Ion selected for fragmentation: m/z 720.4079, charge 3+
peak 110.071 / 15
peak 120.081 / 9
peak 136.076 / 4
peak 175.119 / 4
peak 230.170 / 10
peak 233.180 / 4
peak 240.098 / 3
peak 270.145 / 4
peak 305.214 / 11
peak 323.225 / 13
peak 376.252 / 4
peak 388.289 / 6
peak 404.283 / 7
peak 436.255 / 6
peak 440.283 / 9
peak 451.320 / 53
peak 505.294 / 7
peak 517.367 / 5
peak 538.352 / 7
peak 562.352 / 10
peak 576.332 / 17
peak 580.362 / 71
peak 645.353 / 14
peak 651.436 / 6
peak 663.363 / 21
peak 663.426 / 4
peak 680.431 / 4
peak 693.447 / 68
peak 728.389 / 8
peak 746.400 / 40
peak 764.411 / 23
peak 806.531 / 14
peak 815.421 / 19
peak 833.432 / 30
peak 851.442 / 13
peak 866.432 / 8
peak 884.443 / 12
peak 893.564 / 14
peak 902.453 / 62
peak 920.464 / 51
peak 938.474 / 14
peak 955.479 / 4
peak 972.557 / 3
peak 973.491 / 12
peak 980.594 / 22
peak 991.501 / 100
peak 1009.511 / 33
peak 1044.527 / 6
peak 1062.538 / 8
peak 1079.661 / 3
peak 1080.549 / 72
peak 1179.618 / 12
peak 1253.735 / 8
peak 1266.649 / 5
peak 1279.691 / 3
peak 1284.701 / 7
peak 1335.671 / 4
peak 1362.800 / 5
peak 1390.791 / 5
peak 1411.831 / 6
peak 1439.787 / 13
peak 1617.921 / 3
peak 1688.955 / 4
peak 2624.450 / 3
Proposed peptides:
1. (tmtpro)-AEASTSSAAVSSLIEK(tmtpro) (0.99)
Mass error: +1.9 ppm; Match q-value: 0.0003
Peak assignments:
451.320,y1
580.362,y2
693.447,y3
806.531,y4
893.564,y5
980.594,y6
1079.661,y7
376.252,b1
505.294,b2
576.332,b3
663.363,b4
764.411,b5
851.442,b6
938.474,b7
1009.511,b8
1080.549,b9
1179.618,b10
1266.649,b11
562.352,y2-18
645.353,b4-18
746.400,b5-18
833.432,b6-18
920.464,b7-18
991.501,b8-18
1062.538,b9-18
1335.671,b12-18
305.214,intact tag

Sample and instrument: Taxon: Rattus norvegicus. Sample conditions: material: hippocampus; time: young adult (8 weeks old at start); tmt mix: ethanol gavage and water gavage rats; fraction: 24. Protein cleavage by trypsin. Acquisition was done on Q Exactive HF.